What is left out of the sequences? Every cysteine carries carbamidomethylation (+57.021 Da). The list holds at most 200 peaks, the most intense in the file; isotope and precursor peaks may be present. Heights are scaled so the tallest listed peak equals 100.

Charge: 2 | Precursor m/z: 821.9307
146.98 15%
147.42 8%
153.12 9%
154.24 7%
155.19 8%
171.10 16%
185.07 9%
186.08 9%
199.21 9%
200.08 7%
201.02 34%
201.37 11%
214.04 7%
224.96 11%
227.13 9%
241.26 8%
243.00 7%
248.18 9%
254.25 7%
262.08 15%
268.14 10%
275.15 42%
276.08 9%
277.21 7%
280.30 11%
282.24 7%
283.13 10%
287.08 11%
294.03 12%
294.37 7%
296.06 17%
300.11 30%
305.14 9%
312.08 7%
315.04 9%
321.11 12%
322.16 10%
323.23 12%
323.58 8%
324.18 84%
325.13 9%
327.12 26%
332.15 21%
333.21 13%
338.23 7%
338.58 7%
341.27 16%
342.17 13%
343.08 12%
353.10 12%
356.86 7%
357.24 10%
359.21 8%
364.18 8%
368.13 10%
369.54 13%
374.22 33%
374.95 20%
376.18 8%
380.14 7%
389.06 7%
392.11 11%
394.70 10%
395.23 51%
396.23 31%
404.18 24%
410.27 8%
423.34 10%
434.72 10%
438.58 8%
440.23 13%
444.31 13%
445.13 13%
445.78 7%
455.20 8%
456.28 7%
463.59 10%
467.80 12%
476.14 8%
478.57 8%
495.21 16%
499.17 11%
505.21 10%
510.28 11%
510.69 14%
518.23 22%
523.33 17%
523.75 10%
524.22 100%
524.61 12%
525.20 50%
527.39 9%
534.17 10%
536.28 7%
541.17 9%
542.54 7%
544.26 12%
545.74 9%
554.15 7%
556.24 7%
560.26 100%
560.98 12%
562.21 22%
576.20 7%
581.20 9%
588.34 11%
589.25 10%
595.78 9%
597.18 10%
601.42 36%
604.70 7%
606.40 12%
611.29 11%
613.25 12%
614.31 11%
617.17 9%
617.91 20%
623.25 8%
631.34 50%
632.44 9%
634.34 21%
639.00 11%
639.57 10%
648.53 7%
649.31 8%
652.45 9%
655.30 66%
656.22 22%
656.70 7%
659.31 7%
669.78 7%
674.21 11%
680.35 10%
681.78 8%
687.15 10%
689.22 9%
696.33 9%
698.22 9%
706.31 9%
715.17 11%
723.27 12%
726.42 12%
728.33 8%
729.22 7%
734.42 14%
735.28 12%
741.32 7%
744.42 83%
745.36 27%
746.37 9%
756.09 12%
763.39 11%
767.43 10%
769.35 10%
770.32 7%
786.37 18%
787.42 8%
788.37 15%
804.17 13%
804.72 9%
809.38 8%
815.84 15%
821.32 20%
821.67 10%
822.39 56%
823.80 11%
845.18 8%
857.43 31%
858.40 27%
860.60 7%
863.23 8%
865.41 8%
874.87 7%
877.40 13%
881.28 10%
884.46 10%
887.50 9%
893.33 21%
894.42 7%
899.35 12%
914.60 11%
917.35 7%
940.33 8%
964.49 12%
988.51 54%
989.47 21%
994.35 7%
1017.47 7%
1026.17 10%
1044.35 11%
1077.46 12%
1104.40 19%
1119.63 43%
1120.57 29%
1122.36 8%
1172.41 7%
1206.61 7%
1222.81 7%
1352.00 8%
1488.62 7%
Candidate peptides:
1. [Gln->pyro-Glu]-QLVAEMMILAGEVGAK: very high
Intensity explained: 31%; Backbone bonds with an ion: 10 of 15; Taxon: Trichodesmium erythraeum; Measured neutral mass: 1641.847 Da
Marked peaks:
275.15,y3
324.18,b3
357.24,y4-NH3
374.22,y4
395.23,b4
524.22,b5
560.26,y6
631.34,y7
632.44,y7 iso1
655.30,b6
656.22,b6 iso1
726.42,y8-H2O
744.42,y8
745.36,y8 iso1
769.35,b7-NH3
786.37,b7
787.42,b7 iso1
857.43,y9
899.35,b8
988.51,y10
989.47,y10 iso1
1119.63,y11
1120.57,y11 iso1

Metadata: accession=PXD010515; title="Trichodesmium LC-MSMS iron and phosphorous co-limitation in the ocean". The sample was obtained from Trichodesmium erythraeum IMS101. The sample: strain: IMS101. Proteolysis was carried out with trypsin. Instrument: Orbitrap Fusion. Expect fragment mass errors of up to 0.5 m/z.